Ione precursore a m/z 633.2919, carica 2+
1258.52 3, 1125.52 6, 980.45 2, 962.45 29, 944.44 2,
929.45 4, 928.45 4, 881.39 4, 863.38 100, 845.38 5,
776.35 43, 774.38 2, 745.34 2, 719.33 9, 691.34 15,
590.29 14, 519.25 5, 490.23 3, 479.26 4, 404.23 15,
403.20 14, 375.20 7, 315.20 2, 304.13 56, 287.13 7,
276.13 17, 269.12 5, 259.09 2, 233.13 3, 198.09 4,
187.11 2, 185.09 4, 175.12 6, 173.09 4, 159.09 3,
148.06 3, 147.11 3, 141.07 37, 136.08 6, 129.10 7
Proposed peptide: [Carbamyl]-PYVSGEADAASR
ID confidence: near certain, 99%
PTMs: carbamylation on the N-terminus; Monoisotopic mass: 1264.5684 Da; Precursor error: +0.7 ppm; From protein: Protein phosphatase 1F (PPM1F, P49593); Taxon: Homo sapiens; Measured neutral mass: 1264.569 Da; Order not fixed by the main ion series: A9-S11
Peak assignments:
1258.52 3 "?", 1125.52 6 "y11", 980.45 2 "?", 962.45 29 "y10", 944.44 2 "y10-H2O",
929.45 4 "?", 928.45 4 "?", 881.39 4 "?", 863.38 100 "y9", 845.38 5 "y9-H2O",
776.35 43 "y8", 774.38 2 "?", 745.34 2 "?", 719.33 9 "y7", 691.34 15 "?",
590.29 14 "y6", 519.25 5 "y5", 490.23 3 "b4", 479.26 4 "?", 404.23 15 "y4",
403.20 14 "b3", 375.20 7 "a3", 315.20 2 "?", 304.13 56 "b2", 287.13 7 "y6-NH3(2+)",
276.13 17 "a2", 269.12 5 "?", 259.09 2 "?", 233.13 3 "?", 198.09 4 "?",
187.11 2 "int. VS", 185.09 4 "?", 175.12 6 "y1", 173.09 4 "?", 159.09 3 "?",
148.06 3 "?", 147.11 3 "?", 141.07 37 "b1", 136.08 6 "imm(Y)", 129.10 7 "?"

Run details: The sample material stems from Homo sapiens. Sample conditions: run type: fraction series; strain: HEK293; material: cells; fraction: 03. The enzyme used for digestion was trypsin. Fragmented by HCD.